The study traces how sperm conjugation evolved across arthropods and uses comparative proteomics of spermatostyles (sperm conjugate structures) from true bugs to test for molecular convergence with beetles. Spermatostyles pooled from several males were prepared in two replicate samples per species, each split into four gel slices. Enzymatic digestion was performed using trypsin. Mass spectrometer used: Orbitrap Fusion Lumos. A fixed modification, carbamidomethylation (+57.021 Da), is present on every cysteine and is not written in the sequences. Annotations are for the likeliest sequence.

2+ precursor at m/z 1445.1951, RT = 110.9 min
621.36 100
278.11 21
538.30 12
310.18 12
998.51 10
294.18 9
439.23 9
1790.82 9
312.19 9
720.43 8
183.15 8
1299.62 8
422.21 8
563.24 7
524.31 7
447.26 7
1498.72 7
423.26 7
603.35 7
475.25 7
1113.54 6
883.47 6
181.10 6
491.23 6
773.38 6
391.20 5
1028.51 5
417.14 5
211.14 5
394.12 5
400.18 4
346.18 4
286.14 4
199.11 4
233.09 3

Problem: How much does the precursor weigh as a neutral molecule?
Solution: Mass (neutral) 2888.376 Da, computed as (m/z − 1.00728) × 2.

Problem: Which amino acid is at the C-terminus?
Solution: Lysine, K.

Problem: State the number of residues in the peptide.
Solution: The peptide has 25 residues.

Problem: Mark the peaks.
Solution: 310.18 -> y2, 423.26 -> y3, 524.31 -> y4, 621.36 -> y5, 720.43 -> y6, 883.47 -> y7, 998.51 -> y8, 1113.54 -> y9, 1299.62 -> y10, 1498.72 -> y12, 278.11 -> b2, 391.20 -> b3, 563.24 -> b5, 773.38 -> b7, 603.35 -> y5-H2O, 181.10 -> internal PT-H2O, 183.15 -> internal PI-CO, 199.11 -> internal PT, 211.14 -> internal PI, 286.14 -> internal LGD, 294.18 -> internal PTL-H2O, 312.19 -> internal PTL, 394.12 -> internal DDY, 400.18 -> internal NLGD, 417.14 -> internal WDD, 439.23 -> internal PIGGN, 475.25 -> internal PTLY, 491.23 -> internal YQAQ, 538.30 -> internal PIGGNV

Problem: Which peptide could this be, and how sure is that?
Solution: YNLGDPIGGNVYQAQWDDYVPTLYK (confidence 99%)